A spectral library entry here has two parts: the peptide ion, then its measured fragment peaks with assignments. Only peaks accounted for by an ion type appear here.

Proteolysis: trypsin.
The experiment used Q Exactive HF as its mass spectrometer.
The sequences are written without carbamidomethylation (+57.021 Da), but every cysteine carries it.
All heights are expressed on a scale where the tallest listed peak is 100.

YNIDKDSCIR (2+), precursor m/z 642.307
136.0760 ... 100 <Imm-Y>
158.0930 ... 2 <y1-NH3>
175.1193 ... 21 <y1>
200.1397 ... 19 <NI-CO internal>
201.1244 ... 2 <ID-CO internal>
228.1343 ... 6 <NI internal>
229.1177 ... 2 <ID internal>
244.1297 ... 6 <DK internal>
250.1189 ... 11 <a2>
261.0876 ... 17 <b2-NH3>
278.1140 ... 98 <b2>
288.2025 ... 3 <y2>
381.1827 ... 2 <y6-NH3²⁺>
389.6977 ... 11 <y6²⁺>
391.1976 ... 3 <b3>
438.2080 ... 3 <y7-H2O²⁺>
447.2115 ... 15 <y7²⁺>
448.2314 ... 3 <y3>
489.1959 ... 3 <b4-NH3>
503.7546 ... 19 <y8²⁺>
506.2237 ... 3 <b4>
535.2667 ... 38 <y4>
552.2598 ... 5 <y9-NH3²⁺>
560.7755 ... 25 <y9²⁺>
633.3033 ... 6 <p-H2O²⁺>
633.7989 ... 7 <p-NH3²⁺>
650.2946 ... 41 <y5>
761.3625 ... 3 <y6-NH3>
778.3898 ... 36 <y6>
875.4025 ... 2 <y7-H2O>
876.3914 ... 6 <y7-NH3>
893.4159 ... 69 <y7>
1006.4999 ... 29 <y8>
1103.5134 ... 4 <y9-NH3>
1120.5461 ... 5 <y9>
Match probability: 0.99